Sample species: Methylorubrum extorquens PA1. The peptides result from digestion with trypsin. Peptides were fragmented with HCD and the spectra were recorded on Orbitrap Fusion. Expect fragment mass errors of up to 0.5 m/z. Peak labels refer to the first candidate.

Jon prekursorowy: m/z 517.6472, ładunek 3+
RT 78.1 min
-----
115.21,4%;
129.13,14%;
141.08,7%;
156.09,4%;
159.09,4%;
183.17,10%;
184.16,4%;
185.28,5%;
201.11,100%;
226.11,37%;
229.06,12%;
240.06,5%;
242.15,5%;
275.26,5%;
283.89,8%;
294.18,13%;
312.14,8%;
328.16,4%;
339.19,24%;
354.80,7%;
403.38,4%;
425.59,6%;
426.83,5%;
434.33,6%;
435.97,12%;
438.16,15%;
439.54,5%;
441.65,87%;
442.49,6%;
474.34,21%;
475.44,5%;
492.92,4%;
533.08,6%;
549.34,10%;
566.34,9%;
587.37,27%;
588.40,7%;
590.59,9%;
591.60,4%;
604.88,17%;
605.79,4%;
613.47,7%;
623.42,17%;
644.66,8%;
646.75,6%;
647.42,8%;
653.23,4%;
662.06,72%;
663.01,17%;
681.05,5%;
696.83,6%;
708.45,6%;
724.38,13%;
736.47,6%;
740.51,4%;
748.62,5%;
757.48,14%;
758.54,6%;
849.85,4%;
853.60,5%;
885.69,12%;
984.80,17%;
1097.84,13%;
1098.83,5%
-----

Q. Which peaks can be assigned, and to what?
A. 201.11 a(2) | 441.65 y(12) 3+ | 662.06 y(12) 2+ | 587.37 y(5) | 474.34 y(4) | 984.80 y(9) | 129.13 y(1)-H2O | 757.48 y(7) | 294.18 y(5) 2+ | 1097.84 y(10) | 885.69 y(8) | 229.06 b(2) | 549.34 y(10) 2+ or b(5)-H2O | 613.47 y(11) 2+ | 588.40 y(5) isotope | 758.54 y(7) isotope | 1098.83 y(10) isotope | 275.26 y(2) | 475.44 y(4) isotope | 492.92 y(9) 2+ | 740.51 y(7)-NH3 | 403.38 y(3)

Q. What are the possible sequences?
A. DLPQIVQGIIAQKK (0.99)

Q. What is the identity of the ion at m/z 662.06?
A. The peak at m/z 662.06 is assigned to y(12) 2+, which represents the last 12 residues (PQIVQGIIAQKK), charge 2+.

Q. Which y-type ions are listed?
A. y2, y3, y4, y5, y7, y8, y9, y10, y11 and y12.

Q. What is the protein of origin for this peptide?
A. Adenosyl-hopene transferase HpnH (hpnH, A0A1S1P3Y7), residues 88 to 101.